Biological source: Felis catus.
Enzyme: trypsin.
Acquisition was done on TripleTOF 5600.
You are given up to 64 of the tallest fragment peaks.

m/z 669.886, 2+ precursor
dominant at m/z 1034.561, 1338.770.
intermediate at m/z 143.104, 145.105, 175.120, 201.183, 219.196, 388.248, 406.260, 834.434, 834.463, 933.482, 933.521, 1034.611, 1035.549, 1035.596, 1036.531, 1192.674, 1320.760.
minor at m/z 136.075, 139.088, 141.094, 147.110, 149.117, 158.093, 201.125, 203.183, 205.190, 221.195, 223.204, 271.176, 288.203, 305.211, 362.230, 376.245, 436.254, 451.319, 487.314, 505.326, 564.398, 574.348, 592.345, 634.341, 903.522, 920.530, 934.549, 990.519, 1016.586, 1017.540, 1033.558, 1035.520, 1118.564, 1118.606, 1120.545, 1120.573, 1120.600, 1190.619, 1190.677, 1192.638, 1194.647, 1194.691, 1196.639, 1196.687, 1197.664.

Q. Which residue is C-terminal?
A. R = arginine.

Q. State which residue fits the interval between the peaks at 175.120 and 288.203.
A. The step is 113.083; leucine or isoleucine (L/I) has residue mass 113.084 and matches it.

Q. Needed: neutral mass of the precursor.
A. That works out to 1337.757 Da: (m/z − 1.00728) × 2.

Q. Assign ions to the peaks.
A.
| m/z | ion |
|---|---|
| 158.093 | y1-NH3+ |
| 175.120 | y1+ |
| 271.176 | y2-NH3+ |
| 288.203 | y2+ |
| 305.211 | whole tag |
| 406.260 | b1+ |
| 487.314 | b2-H2O+ |
| 505.326 | b2+ |
| 574.348 | b3-H2O+ |
| 634.341 | y5+ |
| 834.463 | y7+ |
| 903.522 | b6-NH3+ |
| 920.530 | b6+ |
| 933.521 | y8+ |
| 1033.558 | b7-H2O+ |
| 1034.561 | b7-NH3+ |
| 1338.770 | prec+ |

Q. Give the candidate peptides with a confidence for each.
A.
1) [iTRAQ8plex]-TVSLSQMLR - confident, 99%